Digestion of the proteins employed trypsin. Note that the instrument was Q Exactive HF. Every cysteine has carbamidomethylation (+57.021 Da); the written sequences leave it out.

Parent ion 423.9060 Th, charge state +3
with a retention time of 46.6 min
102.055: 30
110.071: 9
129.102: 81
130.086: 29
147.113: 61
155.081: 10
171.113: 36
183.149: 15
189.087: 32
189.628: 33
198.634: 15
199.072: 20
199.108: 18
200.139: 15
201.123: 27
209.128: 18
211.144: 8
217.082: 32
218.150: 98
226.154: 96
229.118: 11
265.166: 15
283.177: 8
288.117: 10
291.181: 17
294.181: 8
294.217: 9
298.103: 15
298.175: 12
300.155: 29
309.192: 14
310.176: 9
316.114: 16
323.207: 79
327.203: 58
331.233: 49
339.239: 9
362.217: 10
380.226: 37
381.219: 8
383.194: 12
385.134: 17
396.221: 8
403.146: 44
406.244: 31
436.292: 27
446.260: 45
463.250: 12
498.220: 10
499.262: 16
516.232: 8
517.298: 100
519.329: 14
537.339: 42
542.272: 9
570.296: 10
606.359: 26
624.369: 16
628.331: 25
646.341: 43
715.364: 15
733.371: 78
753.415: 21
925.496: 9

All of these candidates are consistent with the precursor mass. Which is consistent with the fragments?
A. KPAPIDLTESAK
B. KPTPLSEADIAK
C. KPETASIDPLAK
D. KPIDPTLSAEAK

B, which is KPTPLSEADIAK.

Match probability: 99%
Identified fragments:
102.055,Imm-E
129.102,y1-H2O+
130.086,y1-NH3+
147.113,y1+
171.113,PT-CO internal
183.149,PL-CO internal
189.087,SE-CO internal
199.072,SE-H2O internal
199.108,PT internal
200.139,y2-H2O+
201.123,y2-NH3+
209.128,b2-NH3+
211.144,PL internal
217.082,SE internal
218.150,y2+
226.154,b2+
229.118,DI internal
288.117,SEA internal
298.103,EAD-H2O internal
298.175,PLS internal
300.155,ADI internal
309.192,b3-H2O+
310.176,b3-NH3+
316.114,EAD internal
327.203,b3+
331.233,y3+
403.146,SEAD internal
406.244,b4-H2O+
446.260,y4+
463.250,y9-H2O++
517.298,y5+
519.329,b5-H2O+
537.339,b5+
606.359,b6-H2O+
624.369,b6+
628.331,y6-H2O+
646.341,y6+
715.364,y7-H2O+
733.371,y7+
753.415,b7+
925.496,y9-H2O+